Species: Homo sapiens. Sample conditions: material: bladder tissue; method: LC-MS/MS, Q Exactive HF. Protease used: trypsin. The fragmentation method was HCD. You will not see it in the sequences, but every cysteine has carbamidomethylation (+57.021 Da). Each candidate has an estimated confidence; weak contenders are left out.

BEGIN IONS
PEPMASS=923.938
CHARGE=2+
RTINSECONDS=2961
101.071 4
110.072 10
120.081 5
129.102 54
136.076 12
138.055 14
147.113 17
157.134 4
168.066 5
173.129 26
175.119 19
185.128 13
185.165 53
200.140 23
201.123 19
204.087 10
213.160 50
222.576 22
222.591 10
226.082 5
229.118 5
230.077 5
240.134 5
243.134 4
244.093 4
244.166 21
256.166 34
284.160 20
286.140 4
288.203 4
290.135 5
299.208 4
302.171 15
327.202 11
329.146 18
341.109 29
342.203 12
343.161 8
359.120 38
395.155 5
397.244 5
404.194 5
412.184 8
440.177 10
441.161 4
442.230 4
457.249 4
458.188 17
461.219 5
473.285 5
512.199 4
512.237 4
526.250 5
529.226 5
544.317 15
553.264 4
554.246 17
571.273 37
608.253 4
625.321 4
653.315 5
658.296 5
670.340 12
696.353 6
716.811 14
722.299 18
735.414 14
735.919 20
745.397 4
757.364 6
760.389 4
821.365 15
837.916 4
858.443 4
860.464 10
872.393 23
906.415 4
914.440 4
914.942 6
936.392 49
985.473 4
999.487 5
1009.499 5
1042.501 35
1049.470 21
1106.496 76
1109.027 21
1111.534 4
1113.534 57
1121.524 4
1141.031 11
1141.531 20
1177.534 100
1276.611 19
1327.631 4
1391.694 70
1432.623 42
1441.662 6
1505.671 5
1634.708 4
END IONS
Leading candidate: LVENDVAGIDVNM[Oxidation]GCPK 99%
Mods: oxidation on M13
Chemical formula: C76H127N21O28S2
Matched intensity: 56%
Protein's organism: Homo sapiens
Observed mass: 1845.861 Da
Residues whose order the peaks leave open: L1-V2, N4-D5
Peak labels:
mz,ion
129.10,y1-18
147.11,y1
185.17,a2
213.16,b2
244.17,y2
286.14,internal DVA
329.15,internal NDV
341.11,internal END-18
342.20,b3
343.16,internal VEN
359.12,internal END
404.19,y3
442.23,internal IDVN
458.19,internal VEND
461.22,y4
553.26,b5-18
554.25,b5-17
571.27,b5
608.25,y5
653.32,b6-17
658.30,y6-64
670.34,b6
722.30,y6
757.36,y7-64
821.37,y7
872.39,y8-64
936.39,y8
985.47,y9-64
1042.50,y10-64
1049.47,y9
1106.50,y10
1113.53,y11-64
1177.53,y11
1276.61,y12
1327.63,y13-64
1505.67,y14
1634.71,y15